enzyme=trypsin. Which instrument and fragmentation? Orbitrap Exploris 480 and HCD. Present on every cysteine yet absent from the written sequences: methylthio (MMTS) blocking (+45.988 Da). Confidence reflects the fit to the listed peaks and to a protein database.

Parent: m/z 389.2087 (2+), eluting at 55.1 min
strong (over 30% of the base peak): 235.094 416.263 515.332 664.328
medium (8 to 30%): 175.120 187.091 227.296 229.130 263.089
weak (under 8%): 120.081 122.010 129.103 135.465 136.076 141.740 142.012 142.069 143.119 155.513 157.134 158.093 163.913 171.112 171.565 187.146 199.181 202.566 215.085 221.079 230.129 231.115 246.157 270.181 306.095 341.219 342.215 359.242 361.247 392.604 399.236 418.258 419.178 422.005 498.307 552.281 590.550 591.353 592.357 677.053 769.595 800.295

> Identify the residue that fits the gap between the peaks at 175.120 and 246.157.
Observed difference: 71.037. Matching residue: alanine (A). Residue mass: 71.037.

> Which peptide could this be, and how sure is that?
1. ICVGIAR - confident, 99%

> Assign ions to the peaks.
664.33  y_6
515.33  y_5
235.09  a_2
416.26  y_4
263.09  b_2
175.12  y_1
229.13  y_2-NH3
306.10  internal-CVG
246.16  y_2
359.24  y_3
399.24  y_4-NH3
158.09  y_1-NH3
270.18  internal-VGI
498.31  y_5-NH3
143.12  internal-GI-CO
342.22  y_3-NH3
341.22  internal-VGIA
419.18  b_4
171.11  internal-GI

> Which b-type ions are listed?
b2 and b4.

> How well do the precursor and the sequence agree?
The error is -1.1 ppm, given a calculated m/z of 389.2091.

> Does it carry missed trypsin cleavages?
Count: 0.